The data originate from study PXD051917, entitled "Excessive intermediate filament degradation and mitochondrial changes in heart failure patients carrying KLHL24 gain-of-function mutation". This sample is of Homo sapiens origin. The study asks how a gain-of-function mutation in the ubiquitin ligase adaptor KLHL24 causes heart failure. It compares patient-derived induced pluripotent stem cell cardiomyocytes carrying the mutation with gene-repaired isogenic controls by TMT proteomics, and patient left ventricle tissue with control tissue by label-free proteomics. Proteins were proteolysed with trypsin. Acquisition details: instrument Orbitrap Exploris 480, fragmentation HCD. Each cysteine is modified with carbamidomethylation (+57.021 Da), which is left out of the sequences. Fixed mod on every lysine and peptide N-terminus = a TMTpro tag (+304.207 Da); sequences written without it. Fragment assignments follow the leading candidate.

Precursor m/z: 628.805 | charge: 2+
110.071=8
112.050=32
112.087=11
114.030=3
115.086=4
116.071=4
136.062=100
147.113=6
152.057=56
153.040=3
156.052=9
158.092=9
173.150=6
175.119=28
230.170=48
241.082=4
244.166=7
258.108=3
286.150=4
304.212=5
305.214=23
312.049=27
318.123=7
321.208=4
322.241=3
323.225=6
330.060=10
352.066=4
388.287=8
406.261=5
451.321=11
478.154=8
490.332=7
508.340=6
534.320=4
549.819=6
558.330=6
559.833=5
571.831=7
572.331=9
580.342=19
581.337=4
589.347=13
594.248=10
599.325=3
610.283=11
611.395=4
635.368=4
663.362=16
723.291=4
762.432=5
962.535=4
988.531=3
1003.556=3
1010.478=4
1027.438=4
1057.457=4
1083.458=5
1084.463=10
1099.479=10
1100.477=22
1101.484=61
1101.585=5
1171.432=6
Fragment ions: 175.119 (y1 +R); 594.248 (y4 +VCC); 723.291 (y5 +E); 406.261 (b1 +T); 534.320 (b2 +Q); 663.362 (b3 +E); 762.432 (b4 +V); 158.092 (y1-NH3); 318.123 (y2-NH3); 478.154 (y3-NH3); 635.368 (a3); 112.087 (imm R-NH3); 305.214 (tag ion)
Best candidate: TQEVCCR 90%
Monoisotopic mass: 1255.5974 Da; Explained intensity: 18%; Bond coverage: 5 of 6; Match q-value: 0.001; Taxon: Homo sapiens; Measured neutral mass: 1255.595 Da